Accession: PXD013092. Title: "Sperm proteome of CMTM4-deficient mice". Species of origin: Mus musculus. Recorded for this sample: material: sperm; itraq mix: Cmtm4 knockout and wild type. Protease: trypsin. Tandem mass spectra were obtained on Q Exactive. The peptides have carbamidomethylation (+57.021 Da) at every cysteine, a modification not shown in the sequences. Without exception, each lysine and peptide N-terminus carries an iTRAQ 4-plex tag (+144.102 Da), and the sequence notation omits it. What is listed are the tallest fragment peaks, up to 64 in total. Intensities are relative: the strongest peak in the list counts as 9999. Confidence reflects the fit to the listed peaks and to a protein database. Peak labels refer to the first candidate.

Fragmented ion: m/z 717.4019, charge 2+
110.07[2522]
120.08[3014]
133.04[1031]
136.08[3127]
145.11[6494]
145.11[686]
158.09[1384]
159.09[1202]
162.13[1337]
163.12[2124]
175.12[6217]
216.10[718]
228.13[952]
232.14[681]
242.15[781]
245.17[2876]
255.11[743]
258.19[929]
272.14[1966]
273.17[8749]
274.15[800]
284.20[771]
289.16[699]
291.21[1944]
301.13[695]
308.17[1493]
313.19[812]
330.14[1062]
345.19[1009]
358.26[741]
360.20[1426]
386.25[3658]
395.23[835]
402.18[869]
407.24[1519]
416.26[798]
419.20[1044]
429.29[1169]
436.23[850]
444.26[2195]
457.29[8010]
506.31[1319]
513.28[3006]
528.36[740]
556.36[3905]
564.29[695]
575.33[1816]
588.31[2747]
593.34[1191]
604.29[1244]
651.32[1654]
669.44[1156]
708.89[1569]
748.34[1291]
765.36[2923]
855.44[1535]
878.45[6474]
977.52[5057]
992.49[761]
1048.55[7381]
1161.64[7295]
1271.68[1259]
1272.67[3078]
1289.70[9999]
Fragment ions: 175.12 -> y1 +R | 289.16 -> y2 +N | 436.23 -> y3 +F | 564.29 -> y4 +Q | 651.32 -> y5 +S | 765.36 -> y6 +N | 878.45 -> y7 +L | 977.52 -> y8 +V | 1048.55 -> y9 +A | 1161.64 -> y10 +L | 273.17 -> b1 +Q | 386.25 -> b2 +L | 457.29 -> b3 +A | 556.36 -> b4 +V | 669.44 -> b5 +L | 158.09 -> y1-17 | 272.14 -> y2-17 | 419.20 -> y3-17 | 748.34 -> y6-17 | 245.17 -> a1 | 358.26 -> a2 | 429.29 -> a3 | 528.36 -> a4 | 708.89 -> precursor-17^2+ | 216.10 -> int(SQ) | 228.13 -> int(LN) | 284.20 -> int(LAV) | 330.14 -> int(NSQ) | 120.08 -> Imm-F | 145.11 -> tag ion
Possible sequences:
#1 QLAVLNSQFNR, confident, 99%
Molecular formula: C60[13C]3H104N19[15N]O18 | Monoisotopic mass: 1432.7908 Da | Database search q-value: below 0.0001 | Precursor neutral mass: 1432.789 Da | Residues the ladder does not order: none